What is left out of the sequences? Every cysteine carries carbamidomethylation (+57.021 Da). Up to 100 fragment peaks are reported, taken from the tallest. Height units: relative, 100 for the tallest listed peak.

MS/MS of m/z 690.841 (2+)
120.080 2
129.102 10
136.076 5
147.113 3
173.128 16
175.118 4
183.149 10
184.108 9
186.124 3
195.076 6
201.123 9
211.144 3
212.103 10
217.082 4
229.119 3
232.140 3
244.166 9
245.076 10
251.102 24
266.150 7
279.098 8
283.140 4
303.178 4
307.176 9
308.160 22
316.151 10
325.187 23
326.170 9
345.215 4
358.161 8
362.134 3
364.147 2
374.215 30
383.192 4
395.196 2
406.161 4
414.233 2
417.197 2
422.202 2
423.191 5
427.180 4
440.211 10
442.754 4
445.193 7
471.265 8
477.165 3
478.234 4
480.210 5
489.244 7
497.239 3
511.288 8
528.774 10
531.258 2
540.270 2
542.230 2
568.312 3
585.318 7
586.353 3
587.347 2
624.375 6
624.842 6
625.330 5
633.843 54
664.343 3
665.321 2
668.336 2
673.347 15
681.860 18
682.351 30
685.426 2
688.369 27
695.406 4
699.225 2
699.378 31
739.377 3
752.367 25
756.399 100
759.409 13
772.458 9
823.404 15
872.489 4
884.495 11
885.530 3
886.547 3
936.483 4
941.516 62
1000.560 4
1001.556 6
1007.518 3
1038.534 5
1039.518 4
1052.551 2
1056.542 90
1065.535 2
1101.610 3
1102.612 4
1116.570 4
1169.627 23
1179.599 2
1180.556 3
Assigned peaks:
- 147.11: y1
- 395.20: y3
- 542.23: y4
- 752.37: y6
- 823.40: y7
- 936.48: y8
- 1065.54: y9
- 1180.56: y10
- 201.12: b2
- 316.15: b3
- 445.19: b4
- 129.10: y1-H2O
- 478.23: y4-CH4SO
- 688.37: y6-CH4SO
- 759.41: y7-CH4SO
- 872.49: y8-CH4SO
- 427.18: b4-H2O
- 540.27: b5-H2O
- 173.13: a2
- 417.20: a4
Sequence: SLDELAPLM[Oxidation]M[Oxidation]TK (90%)
Modifications: oxidation on M9 and oxidation on M10
Intensity explained: 16%
Species: Saccharomyces cerevisiae
Residues the ladder does not order: S1-L2, P7-L8, M10-T11

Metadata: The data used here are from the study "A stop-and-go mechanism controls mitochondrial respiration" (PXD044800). The sample analysed here came from Saccharomyces cerevisiae. Experimental condition: material: mitochondria. Proteolysis was carried out with trypsin. The data come from Orbitrap Exploris 480.